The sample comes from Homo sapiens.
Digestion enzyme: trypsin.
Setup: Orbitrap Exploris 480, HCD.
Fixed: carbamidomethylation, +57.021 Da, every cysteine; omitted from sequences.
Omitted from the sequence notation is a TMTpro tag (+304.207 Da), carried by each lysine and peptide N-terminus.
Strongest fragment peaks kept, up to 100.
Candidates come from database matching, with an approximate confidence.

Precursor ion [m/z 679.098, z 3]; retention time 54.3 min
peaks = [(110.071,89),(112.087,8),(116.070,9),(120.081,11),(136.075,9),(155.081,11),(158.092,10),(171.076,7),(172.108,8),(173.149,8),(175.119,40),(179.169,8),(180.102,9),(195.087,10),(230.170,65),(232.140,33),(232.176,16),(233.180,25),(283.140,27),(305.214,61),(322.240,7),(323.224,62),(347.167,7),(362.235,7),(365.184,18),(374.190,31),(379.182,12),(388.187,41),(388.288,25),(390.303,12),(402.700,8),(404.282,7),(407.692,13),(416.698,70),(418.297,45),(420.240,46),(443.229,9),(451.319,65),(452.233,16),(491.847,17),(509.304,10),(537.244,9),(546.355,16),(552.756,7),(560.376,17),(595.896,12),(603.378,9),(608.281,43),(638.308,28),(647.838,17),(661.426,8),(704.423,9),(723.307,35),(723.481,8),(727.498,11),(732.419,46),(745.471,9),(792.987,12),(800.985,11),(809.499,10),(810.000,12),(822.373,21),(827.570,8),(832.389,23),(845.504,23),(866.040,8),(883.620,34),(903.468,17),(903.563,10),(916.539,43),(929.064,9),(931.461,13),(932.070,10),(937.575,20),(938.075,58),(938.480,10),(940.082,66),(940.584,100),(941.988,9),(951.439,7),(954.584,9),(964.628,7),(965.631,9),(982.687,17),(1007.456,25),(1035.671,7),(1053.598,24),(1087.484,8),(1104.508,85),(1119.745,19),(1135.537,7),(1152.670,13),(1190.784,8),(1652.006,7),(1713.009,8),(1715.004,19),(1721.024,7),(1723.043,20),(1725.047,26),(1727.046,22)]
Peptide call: LQGEIAHVKK
Conf.: 0.99
Other possibilities: none
Modifications: only the fixed ones
Molecular formula: C74[13C]21H162N18[15N]6O23
Intensity explained: 29%
Backbone bonds with an ion: 9 of 9
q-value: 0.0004
Precursor neutral mass: 2034.272 Da
Residues whose order the peaks leave open: none
What each peak is:
- 110.071: imm. H
- 305.214: tag ion
- 390.303: a1
- 418.297: b1
- 451.319: y1
- 491.847: y3 2+
- 546.355: b2
- 560.376: y4 2+
- 595.896: y5 2+
- 603.378: b3
- 704.423: a4
- 732.419: b4
- 745.471: y8 2+
- 792.987: b9 2+
- 800.985: y9-NH3 2+
- 809.499: y9 2+
- 810.000: y9 2+ 13C
- 845.504: b5
- 883.620: y2
- 916.539: b6
- 982.687: y3
- 1053.598: b7
- 1119.745: y4
- 1152.670: b8
- 1190.784: y5